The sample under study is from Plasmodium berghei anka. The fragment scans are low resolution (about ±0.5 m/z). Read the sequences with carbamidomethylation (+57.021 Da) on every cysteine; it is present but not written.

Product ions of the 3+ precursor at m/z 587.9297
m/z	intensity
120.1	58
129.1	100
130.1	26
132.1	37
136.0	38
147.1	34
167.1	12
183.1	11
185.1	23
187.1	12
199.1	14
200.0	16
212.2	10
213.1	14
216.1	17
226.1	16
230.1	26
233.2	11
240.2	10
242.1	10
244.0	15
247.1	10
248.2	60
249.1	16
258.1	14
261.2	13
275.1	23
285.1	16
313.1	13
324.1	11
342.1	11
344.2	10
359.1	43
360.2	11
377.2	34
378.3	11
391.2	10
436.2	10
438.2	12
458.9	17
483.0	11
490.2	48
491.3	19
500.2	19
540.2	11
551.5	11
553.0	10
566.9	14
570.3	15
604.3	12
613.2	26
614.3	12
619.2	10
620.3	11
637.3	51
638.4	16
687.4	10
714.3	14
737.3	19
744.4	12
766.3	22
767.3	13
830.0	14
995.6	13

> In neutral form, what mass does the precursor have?
1760.767 Da, from (m/z − 1.00728) × 3.

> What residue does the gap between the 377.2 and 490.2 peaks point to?
Gap 113.0: leucine or isoleucine (L/I), residue mass 113.1.

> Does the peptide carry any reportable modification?
No, there is none to report.

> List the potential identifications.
{"NCNSKYDNEFIETK": "near certain"}

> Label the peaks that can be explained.
120.1 F immonium, 129.1 y1-18, 136.0 Y immonium, 147.1 y1, 230.1 y2-18, 247.1 a2, 248.2 y2, 275.1 b2, 359.1 y3-18, 377.2 y3, 378.3 y3+i, 490.2 y4, 491.3 y4+i, 604.3 b5, 620.3 y5-17, 637.3 y5, 638.4 y5+i, 687.4 y11^2, 744.4 y12^2, 766.3 y6, 995.6 y8

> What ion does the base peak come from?
The identity of the m/z 129.1 peak is y1-18: the last residue (K), charge 1+ after loss of water.